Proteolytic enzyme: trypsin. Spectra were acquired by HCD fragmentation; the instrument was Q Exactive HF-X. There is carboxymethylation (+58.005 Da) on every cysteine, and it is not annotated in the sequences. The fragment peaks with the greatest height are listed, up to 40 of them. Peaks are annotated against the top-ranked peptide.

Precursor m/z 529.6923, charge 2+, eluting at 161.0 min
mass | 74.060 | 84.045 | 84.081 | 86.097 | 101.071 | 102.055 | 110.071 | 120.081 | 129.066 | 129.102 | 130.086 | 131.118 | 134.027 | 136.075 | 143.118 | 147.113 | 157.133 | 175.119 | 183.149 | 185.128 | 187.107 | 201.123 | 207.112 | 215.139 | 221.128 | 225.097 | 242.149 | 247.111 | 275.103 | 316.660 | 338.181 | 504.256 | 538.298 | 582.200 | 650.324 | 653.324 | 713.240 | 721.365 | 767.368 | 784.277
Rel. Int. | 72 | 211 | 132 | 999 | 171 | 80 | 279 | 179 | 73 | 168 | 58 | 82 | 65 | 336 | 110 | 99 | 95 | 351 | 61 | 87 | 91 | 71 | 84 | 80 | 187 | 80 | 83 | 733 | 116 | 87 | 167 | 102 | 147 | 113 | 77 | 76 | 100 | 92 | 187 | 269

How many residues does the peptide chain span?
8 residues long.

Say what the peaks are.
imm. L/I 86.10, a1 134.03, int. IA-CO 157.13, y1 175.12, int. IA 185.13, a2 247.11, b2 275.10, y4 582.20, y5 713.24, y6 784.28

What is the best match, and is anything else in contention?
1. CIAMCMDR: 0.99

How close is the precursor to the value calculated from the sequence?
Theoretical m/z 529.6923; mass error 0.0 ppm.